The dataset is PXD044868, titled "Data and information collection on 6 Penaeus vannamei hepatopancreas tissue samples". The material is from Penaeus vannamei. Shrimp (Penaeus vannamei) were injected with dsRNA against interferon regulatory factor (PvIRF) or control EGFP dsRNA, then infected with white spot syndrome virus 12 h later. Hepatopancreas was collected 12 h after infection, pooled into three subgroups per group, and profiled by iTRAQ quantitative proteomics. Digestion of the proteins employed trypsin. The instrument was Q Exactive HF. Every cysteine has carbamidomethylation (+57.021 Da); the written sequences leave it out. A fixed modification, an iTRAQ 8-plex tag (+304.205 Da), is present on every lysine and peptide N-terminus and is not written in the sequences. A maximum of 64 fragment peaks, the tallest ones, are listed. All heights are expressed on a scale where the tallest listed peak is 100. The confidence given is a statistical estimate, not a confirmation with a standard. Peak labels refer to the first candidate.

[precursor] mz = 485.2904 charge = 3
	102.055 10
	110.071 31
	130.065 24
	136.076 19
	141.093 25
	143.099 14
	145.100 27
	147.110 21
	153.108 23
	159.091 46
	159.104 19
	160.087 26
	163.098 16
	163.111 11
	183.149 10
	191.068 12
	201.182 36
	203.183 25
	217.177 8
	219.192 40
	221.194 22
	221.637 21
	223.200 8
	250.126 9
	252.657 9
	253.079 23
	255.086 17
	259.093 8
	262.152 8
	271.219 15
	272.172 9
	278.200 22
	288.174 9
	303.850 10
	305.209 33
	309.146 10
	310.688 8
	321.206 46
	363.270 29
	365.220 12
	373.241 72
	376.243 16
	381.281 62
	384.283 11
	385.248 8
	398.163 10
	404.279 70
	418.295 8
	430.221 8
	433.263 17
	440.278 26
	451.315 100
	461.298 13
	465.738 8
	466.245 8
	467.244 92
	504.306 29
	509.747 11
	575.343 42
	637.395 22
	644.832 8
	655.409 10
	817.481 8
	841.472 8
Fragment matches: 451.315 y(1) +K, 637.395 y(2) +W, 376.243 b(1) +A, 504.306 b(2) +Q, 575.343 b(3) +A, 310.688 y(2)-NH3++, 102.055 E immonium, 159.091 W immonium, 305.209 whole tag
Rank 1: AQALEWK, probability 98%
Modifications: only the fixed ones
Chemical formula: C53[13C]14H108N16[15N]2O17
Calculated monoisotopic mass: 1452.8550 Da
Precursor error: -3.9 ppm
Share of listed intensity explained: 21%
Protein: Putative nuclear protein localization protein 4-like isoform X2 (C7M84_023386, A0A3R7QYI5)
Location: 157-163
Species: Penaeus vannamei
Order taken from the database: L4-E5